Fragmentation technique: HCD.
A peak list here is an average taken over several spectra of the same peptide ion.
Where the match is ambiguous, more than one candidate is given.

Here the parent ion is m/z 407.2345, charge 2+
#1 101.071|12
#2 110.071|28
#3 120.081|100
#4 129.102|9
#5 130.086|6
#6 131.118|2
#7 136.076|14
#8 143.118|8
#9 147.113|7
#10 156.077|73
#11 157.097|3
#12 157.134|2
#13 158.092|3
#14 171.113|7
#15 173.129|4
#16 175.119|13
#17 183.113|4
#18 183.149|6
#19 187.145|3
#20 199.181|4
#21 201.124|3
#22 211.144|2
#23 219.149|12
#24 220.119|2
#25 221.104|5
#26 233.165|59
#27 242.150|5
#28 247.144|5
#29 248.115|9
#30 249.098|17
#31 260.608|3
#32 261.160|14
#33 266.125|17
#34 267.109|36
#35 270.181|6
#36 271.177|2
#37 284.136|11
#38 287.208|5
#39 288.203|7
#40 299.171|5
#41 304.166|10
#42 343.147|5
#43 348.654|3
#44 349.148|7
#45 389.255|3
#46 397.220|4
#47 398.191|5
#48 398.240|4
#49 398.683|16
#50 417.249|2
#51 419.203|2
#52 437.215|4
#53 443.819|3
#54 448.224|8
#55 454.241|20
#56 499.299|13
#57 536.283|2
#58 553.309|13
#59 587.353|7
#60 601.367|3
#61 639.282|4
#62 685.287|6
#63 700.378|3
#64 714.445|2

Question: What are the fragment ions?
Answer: y1 156.08; y2 284.14; y3 397.22; y4 454.24; y5 553.31; y6 700.38; b2 261.16; b4 417.25; y2-H2O 266.13; y2-NH3 267.11; y4-NH3 437.22; y5-NH3 536.28; a2 233.17; a4 389.26; int. VG-CO 129.10; int. GL-CO 143.12; int. VG 157.10; int. GL 171.11; int. FV-CO 219.15; int. LQ 242.15; int. FV 247.14; int. VGL 270.18; int. GLQ 299.17; int. FVG 304.17; int. VGLQ 398.24; Imm-Q 101.07; Imm-H 110.07; Imm-F 120.08

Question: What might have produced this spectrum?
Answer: LFVGLQH
Confidence: 99%

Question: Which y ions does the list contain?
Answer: y1, y2, y3, y4, y5 and y6.